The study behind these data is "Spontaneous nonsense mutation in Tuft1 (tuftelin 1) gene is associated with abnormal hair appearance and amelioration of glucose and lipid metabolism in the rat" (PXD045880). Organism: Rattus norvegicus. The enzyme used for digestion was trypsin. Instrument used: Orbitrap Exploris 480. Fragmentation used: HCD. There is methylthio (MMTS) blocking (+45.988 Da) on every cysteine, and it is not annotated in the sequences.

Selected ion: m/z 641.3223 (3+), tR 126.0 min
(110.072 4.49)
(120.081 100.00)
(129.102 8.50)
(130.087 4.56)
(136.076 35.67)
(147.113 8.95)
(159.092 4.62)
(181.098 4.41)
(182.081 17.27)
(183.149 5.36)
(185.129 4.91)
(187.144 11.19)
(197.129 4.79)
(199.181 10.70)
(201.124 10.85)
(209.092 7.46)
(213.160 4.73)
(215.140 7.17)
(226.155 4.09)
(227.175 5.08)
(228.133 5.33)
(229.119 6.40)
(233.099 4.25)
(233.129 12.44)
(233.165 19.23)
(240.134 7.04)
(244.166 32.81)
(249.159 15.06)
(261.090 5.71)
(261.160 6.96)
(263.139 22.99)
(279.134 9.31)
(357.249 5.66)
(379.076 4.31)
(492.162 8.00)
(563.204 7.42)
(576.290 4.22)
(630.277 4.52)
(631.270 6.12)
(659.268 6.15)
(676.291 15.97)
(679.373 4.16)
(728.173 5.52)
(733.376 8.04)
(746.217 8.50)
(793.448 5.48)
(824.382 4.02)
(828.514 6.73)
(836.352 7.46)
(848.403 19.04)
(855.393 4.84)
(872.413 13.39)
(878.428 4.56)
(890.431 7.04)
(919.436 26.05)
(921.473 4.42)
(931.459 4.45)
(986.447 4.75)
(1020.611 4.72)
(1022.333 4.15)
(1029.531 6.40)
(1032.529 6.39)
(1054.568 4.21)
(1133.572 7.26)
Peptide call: FLDGNELTLADCNLLPK
Confidence: near certain, 99%
PTMs: only the fixed ones
Formula: C84H136N20O27S2
Precursor mass error: +6.5 ppm
Cleavages seen: 10 of 16
Measured neutral mass: 1920.945 Da
Residues the ladder does not order: F1-L2, D3-E6, C12-L14
Explained peaks: 147.113 [y1], 244.166 [y2], 357.249 [y3], 733.376 [y6], 848.403 [y7], 919.436 [y8], 1032.529 [y9], 1133.572 [y10], 261.160 [b2], 676.291 [b6], 890.431 [b8], 129.102 [y1-H2O], 130.087 [y1-NH3], 226.155 [y2-H2O], 659.268 [b6-NH3], 872.413 [b8-H2O], 233.165 [a2], 185.129 [LA internal], 187.144 [LT-CO internal], 197.129 [LT-H2O internal], 199.181 [LL-CO internal], 201.124 [LD-CO internal], 215.140 [LT internal], 227.175 [LL internal], 228.133 [NL internal], 229.119 [LD internal], 379.076 [DCN internal], 492.162 [DCNL internal], 120.081 [F immonium]